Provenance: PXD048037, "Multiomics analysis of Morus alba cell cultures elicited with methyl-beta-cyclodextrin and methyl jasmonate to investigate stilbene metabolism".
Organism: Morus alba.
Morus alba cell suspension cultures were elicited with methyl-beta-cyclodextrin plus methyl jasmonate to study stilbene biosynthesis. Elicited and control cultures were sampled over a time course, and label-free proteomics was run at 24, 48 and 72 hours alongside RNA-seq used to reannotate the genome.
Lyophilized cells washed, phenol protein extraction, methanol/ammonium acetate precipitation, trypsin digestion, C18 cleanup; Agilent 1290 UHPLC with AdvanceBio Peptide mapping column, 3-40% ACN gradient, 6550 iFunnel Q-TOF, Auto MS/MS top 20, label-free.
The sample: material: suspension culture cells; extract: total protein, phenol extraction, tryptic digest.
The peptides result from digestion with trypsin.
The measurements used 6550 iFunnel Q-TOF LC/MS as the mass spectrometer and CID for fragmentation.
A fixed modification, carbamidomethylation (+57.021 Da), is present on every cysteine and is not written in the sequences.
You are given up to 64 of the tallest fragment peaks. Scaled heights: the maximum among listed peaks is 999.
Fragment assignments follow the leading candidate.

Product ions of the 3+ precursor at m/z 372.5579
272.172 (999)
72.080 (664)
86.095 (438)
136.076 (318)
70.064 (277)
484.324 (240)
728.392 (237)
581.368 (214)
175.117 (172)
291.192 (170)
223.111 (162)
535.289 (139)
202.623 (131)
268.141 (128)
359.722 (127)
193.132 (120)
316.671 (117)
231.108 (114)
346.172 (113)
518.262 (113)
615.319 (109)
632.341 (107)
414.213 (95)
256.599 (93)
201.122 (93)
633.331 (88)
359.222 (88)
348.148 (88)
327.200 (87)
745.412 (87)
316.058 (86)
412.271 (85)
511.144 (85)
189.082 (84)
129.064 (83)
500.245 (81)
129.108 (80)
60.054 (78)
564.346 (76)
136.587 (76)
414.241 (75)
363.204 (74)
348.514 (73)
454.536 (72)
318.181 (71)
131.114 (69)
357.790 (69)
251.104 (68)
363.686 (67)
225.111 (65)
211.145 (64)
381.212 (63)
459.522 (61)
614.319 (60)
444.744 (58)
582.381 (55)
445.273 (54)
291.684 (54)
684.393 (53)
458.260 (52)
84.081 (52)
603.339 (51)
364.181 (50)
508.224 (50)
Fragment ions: 175.117 y1 +R | 272.172 y2 +P | 136.587 y2^2+ | 484.324 y4 +LV | 581.368 y5 +P | 291.192 y5^2+ | 251.104 b2 +YS | 364.181 b3 +L | 535.289 b4 +K[Carbamyl] | 268.141 b4^2+ | 632.341 b5 +P | 316.671 b5^2+ | 745.412 b6 +L | 564.346 y5-NH3 | 346.172 b3-H2O | 518.262 b4-NH3 | 614.319 b5-H2O | 615.319 b5-NH3 | 728.392 b6-NH3 | 414.241 b7-NH3^2+ | 223.111 a2 | 201.122 internal-SL | 211.145 internal-PL | 70.064 imm(P) | 72.080 imm(V) | 86.095 imm(L/I) | 136.076 imm(Y)
Ranked matches: {"YSLK[Carbamyl]PLVPR": 0.90}
Modifications: carbamylation on K4; Mass error: +1.8 ppm; Explained intensity: 65%; Source protein: Phosphoglycerate kinase (L484_003013, W9QWX1); Protein positions: 75-83; Stretches of unproven order: Y1-S2